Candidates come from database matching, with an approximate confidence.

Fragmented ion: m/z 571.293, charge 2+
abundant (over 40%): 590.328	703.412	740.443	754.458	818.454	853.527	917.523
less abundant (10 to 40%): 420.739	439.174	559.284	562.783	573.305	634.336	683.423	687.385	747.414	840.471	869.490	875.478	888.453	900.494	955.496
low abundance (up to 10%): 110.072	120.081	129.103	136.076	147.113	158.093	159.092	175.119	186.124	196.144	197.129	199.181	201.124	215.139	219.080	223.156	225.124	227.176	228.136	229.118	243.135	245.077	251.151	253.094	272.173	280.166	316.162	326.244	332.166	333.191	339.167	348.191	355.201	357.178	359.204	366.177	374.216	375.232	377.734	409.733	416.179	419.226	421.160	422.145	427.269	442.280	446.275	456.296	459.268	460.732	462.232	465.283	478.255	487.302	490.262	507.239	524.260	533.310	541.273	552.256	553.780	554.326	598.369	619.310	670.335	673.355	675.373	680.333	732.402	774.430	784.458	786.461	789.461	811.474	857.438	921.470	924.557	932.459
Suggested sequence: WDHLGSITGR
Reliability: 0.99
Lower-ranked matches: -
Elemental formula: C50H76N16O15; Monoisotopic mass: 1140.5676 Da; Matched intensity: 33%; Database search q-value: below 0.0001; Order not shown by the fragments: T8-G9
Peak annotations:
y1 +R: 175.119
y3 +TG: 333.191
y4 +I: 446.275
y5 +S: 533.310
y6 +G: 590.328
y7 +L: 703.412
y8 +H: 840.471
y8(2+): 420.739
y9 +D: 955.496
y9(2+): 478.255
b3 +WDH: 439.174
b4 +L: 552.256
y1-17: 158.093
y3-17: 316.162
y6-17: 573.305
b3-18: 421.160
a4: 524.260
precursor-17(2+): 562.783
internal DHL: 366.177
H immonium: 110.072
W immonium: 159.092

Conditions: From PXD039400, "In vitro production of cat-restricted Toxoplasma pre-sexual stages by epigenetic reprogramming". The study's record names Homo sapiens and Toxoplasma gondii RH. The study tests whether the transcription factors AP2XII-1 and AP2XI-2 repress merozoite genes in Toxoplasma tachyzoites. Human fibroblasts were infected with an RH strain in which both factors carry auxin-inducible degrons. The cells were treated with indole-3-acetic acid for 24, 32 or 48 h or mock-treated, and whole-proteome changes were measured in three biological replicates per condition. Recorded for this sample: strain: RH AP2XII-1 mAID / AP2XI-2 mAID; material: infected human foreskin fibroblast cells; genotype: AP2XII-1 and AP2XI-2 conditional double knockdown (auxin-inducible degron); treatment: indole-3-acetic acid (AP2 depletion); time: 48 h; medium: DMEM with 10% fetal bovine serum. Protein digestion was performed with trypsin. Acquisition instrument: Q Exactive HF.